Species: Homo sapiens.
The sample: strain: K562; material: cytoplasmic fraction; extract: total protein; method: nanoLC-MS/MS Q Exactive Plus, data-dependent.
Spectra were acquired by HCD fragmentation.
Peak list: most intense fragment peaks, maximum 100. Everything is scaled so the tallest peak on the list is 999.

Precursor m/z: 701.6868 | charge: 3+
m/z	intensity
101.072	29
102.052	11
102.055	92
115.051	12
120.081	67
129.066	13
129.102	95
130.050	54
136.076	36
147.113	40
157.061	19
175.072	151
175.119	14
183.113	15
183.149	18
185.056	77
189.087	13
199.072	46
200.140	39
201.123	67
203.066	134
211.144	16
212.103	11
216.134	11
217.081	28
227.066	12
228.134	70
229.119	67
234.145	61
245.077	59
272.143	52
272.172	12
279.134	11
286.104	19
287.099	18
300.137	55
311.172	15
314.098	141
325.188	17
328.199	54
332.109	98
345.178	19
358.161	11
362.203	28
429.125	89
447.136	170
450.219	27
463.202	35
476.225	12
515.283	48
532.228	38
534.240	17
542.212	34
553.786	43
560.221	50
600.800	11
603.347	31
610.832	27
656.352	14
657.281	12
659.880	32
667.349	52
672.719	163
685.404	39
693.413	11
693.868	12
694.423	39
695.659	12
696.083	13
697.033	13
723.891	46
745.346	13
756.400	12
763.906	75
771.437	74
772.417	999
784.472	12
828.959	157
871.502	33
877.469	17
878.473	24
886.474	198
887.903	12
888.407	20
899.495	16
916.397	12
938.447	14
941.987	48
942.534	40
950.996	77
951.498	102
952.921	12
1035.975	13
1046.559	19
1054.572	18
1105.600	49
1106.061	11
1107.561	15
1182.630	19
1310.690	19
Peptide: DSEDLPLNISREMLQQSK (0.99)
Mods: none
Intensity explained: 72%
Order not shown by the fragments: D1-S2, N8-I9, S10-M13, L14-Q15
Fragment matches: 772.417 (y13 2+), 886.474 (y15 2+), 447.136 (b4), 828.959 (y14 2+), 175.072 (a2), 314.098 (b3-H2O), 203.066 (b2), 951.498 (y16 2+ isotope), 332.109 (b3), 129.102 (y1-H2O), 102.055 (Imm-E), 429.125 (b4-H2O), 185.056 (b2-H2O), 950.996 (y16 2+), 763.906 (y13-NH3 2+), 228.134 (LN internal), 201.123 (IS internal), 229.119 (DL internal), 234.145 (y2), 245.077 (ED internal), 667.349 (y11 2+), 560.221 (b5), 941.987 (y16-H2O 2+), 723.891 (y12 2+), 199.072 (SE-H2O internal), 553.786 (y9 2+), 147.113 (y1), 200.140 (LN-CO internal), 532.228 (a5), 542.212 (b5-H2O), 603.347 (y5), 101.072 (Imm-Q), 362.203 (y3), 217.081 (SE internal), 345.178 (y3-NH3), 183.149 (LP-CO internal), 325.188 (PLN internal), 877.469 (y15-H2O 2+), 211.144 (LP internal), 183.113 (IS-H2O internal), 189.087 (SE-CO internal), 227.066 (ED-H2O internal), 358.161 (EDL internal), 216.134 (y2-H2O)